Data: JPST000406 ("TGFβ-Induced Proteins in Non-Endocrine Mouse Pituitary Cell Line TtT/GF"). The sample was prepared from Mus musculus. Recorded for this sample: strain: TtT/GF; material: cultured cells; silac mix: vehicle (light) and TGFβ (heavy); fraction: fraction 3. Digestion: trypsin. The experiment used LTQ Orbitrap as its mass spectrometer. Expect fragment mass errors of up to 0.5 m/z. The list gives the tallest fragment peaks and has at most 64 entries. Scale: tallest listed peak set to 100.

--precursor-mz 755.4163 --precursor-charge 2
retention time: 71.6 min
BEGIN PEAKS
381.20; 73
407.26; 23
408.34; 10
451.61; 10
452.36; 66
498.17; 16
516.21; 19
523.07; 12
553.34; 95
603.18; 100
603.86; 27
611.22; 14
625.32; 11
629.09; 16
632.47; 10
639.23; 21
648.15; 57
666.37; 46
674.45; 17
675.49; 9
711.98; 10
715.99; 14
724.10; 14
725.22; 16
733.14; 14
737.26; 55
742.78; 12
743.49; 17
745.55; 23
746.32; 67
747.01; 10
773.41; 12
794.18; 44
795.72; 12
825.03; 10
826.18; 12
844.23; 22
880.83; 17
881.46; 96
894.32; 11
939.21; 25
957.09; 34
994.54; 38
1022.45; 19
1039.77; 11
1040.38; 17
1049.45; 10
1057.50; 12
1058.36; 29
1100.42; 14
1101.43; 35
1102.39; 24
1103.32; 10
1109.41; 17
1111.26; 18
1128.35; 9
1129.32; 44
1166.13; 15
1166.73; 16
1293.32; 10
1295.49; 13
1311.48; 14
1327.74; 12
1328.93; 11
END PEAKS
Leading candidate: ITEGDLSQLTASIR[+6.0201] (prob. 0.99)
Modified residues: a heavy SILAC label on R14 | Elemental formula: C57[13C]6H110N18O24 | Calculated monoisotopic mass: 1508.8142 Da | Intensity explained: 50% | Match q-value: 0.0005 | Protein: Filamin-C (Flnc, Q8VHX6)
Assigned peaks: 381.20 = y3; 452.36 = y4; 553.34 = y5; 666.37 = y6; 794.18 = y7; 881.46 = y8; 994.54 = y9; 1109.41 = y10; 1166.73 = y11; 1295.49 = y12; 648.15 = y12(2+); 516.21 = b5; 629.09 = b6; 844.23 = b8; 1058.36 = b10; 1129.32 = b11; 498.17 = b5-H2O; 611.22 = b6-H2O; 1040.38 = b10-H2O; 746.32 = precursor-H2O(2+)